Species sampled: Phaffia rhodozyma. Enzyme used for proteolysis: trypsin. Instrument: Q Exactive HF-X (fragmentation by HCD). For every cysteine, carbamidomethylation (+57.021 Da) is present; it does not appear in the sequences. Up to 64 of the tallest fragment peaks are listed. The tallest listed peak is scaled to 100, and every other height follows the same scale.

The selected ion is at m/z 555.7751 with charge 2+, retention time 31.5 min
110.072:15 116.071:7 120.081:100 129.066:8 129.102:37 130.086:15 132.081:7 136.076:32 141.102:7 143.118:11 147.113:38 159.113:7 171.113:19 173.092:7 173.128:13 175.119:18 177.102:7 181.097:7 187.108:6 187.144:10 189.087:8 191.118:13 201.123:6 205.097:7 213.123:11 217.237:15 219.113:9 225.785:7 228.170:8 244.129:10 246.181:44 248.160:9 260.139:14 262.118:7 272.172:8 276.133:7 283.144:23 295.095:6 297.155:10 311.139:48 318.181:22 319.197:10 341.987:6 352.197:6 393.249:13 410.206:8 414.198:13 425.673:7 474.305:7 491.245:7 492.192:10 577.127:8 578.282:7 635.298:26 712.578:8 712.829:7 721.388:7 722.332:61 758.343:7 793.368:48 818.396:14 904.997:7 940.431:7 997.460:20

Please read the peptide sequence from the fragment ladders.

Precursor (2+) at m/z 555.7751: neutral mass 1109.536 Da.

Reading the y ions from the C-terminus, with water plus a proton (19.018) as the start:
y1 147.113: +128.095 = K
y2 248.160: +101.047 = T
y3 319.197: +71.037 = A
y5 491.245: +172.048 = a gap that could be D + G
y6 578.282: +87.037 = S
y7 635.298: +57.016 = G
y8 722.332: +87.034 = S
y9 793.368: +71.036 = A
y10 940.431: +147.063 = F
y11 997.460: +57.029 = G
Last y ion to MH+: 113.08 = L/I

b series (read from the N-terminus; start 1.007, a proton):
b2 171.113: +170.106 = a gap that could be A + V, or G + L/I
b3 318.181: +147.068 = F

From these steps alone: LGFASGS<gap 172.048>ATK. I and L are not distinguished.

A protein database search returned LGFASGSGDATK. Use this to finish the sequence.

172.048 = GD (calculated 172.048)
Peptide mass: 1109.535 Da (calculated).

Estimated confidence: near certain, 99%
Peak assignments: 120.08 is Imm-F | 722.33 is y8 | 793.37 is y9 | 147.11 is y1 | 129.10 is y1-H2O | 635.30 is y7 | 318.18 is b3 | 997.46 is y11 | 171.11 is b2 | 130.09 is y1-NH3 | 191.12 is int FA-CO | 143.12 is a2 | 319.20 is y3 | 248.16 is y2 | 219.11 is int FA | 173.09 is int AT | 205.10 is int GF | 177.10 is int GF-CO | 276.13 is int GFA | 940.43 is y10 | 491.25 is y5 | 578.28 is y6